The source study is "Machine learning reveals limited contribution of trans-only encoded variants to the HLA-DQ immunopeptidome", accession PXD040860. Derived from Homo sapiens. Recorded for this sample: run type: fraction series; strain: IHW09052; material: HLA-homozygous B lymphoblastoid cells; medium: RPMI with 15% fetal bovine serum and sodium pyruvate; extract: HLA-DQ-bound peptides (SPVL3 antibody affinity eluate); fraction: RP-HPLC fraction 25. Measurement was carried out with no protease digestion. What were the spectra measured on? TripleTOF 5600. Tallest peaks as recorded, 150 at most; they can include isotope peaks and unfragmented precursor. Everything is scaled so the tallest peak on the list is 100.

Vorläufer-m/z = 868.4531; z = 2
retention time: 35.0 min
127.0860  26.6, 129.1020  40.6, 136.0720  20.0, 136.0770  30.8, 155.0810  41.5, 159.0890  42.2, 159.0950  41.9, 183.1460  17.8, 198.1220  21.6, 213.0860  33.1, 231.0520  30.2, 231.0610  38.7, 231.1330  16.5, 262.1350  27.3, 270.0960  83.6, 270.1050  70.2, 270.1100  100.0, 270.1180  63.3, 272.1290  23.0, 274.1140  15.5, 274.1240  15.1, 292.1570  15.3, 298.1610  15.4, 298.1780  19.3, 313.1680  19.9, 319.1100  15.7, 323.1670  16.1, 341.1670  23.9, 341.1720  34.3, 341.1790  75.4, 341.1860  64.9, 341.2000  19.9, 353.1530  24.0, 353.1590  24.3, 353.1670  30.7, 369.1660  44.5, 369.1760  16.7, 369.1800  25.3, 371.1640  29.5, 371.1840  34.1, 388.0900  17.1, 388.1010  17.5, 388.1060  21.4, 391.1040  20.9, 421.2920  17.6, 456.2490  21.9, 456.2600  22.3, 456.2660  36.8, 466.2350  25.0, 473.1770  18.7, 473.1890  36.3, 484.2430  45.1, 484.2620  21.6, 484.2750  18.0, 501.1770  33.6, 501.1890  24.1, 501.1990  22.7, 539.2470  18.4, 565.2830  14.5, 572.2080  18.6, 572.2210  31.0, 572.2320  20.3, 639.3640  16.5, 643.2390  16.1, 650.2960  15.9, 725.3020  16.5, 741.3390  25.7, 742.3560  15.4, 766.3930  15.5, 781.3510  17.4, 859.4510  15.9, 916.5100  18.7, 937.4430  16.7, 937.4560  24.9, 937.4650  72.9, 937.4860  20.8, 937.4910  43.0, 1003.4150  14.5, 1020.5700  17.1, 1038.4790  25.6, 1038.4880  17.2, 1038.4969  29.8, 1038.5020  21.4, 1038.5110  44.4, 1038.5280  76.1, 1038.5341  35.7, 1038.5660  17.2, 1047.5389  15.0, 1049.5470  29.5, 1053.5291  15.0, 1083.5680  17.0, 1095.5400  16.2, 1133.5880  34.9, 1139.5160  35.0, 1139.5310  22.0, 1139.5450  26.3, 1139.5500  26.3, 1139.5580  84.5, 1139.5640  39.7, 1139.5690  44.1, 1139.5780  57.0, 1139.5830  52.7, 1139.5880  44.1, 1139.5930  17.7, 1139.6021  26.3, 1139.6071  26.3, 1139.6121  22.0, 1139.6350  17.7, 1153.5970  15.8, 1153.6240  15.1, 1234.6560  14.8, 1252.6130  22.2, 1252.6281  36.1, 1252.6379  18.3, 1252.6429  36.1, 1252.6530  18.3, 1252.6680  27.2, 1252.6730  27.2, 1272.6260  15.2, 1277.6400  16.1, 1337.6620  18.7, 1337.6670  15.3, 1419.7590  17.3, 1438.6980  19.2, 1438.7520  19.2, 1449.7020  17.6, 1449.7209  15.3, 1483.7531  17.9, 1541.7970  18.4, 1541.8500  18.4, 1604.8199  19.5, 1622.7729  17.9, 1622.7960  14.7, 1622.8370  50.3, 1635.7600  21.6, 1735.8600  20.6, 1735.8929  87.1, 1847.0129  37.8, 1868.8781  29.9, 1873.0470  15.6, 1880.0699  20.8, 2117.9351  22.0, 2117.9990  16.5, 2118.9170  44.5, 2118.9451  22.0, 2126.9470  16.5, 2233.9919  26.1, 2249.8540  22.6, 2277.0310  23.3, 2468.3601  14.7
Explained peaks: y6 766.39; y8 +GN 937.47; y9 +T 1038.53; y10 +T 1139.57; y11 +L 1252.65; y12 +W 1438.75; y14 +PS 1622.84; b3 +LPS 298.18; b4 +W 484.26; b10 1133.59; y11-H2O 1234.66; y14-H2O 1604.82; b4-H2O 466.24; b11-NH3 1272.63; a2 183.15; a4 456.27; precursor-H2O++ 859.45; precursor 1735.89; imm Y 136.08; imm W 159.09
Likeliest peptide: LPSWLTTGNYRIESV
ID confidence: fairly high, 90%
Elemental formula: C79H122N20O24 | Error: -1.4 ppm | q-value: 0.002 | Protein's organism: Homo sapiens | Precursor neutral mass: 1734.892 Da